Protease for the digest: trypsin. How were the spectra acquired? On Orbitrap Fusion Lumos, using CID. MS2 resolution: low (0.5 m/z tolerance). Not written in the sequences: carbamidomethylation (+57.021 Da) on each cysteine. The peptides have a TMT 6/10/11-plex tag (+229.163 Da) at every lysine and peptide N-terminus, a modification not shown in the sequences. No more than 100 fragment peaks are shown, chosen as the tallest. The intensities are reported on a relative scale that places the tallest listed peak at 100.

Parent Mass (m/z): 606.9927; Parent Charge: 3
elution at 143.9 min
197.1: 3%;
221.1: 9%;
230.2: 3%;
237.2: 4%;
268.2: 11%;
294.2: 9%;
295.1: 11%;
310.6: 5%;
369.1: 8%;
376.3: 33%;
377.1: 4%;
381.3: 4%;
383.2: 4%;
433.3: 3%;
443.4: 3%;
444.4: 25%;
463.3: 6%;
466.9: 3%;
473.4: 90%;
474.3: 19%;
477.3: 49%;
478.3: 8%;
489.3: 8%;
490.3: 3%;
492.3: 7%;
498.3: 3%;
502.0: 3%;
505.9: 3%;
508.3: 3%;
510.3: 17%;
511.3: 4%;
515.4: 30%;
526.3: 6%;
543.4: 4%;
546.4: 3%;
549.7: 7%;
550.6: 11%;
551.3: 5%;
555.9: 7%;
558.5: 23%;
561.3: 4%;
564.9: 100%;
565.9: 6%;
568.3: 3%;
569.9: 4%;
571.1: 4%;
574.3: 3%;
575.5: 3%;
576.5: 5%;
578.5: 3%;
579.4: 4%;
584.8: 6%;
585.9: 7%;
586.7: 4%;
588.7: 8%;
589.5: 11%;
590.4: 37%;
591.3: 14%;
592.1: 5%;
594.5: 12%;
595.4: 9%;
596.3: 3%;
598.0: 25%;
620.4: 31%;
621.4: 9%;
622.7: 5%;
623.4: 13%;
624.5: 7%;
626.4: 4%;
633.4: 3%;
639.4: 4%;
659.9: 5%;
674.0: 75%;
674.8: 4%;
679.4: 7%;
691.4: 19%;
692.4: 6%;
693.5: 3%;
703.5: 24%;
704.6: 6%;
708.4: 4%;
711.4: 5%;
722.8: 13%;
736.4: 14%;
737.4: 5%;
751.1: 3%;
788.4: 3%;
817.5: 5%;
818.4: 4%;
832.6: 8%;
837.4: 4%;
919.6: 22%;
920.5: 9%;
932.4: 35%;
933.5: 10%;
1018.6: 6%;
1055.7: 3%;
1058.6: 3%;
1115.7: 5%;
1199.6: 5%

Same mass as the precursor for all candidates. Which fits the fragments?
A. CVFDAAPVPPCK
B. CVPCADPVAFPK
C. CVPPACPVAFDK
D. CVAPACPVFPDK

CVPCADPVAFPK, labeled B.

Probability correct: 0.99
Ion assignments:
376.3: y1
473.4: y2
620.4: y3
691.4: y4
444.4: y6(2+)
489.3: b2
817.5: b5
932.4: b6
515.4: b7(2+)
564.9: b8(2+)
1199.6: b9
674.0: b10(2+)
722.8: b11(2+)
568.3: b3-H2O
377.1: y1 iso1
474.3: y2 iso1
490.3: b2 iso1
621.4: y3 iso1
692.4: y4 iso1
933.5: b6 iso1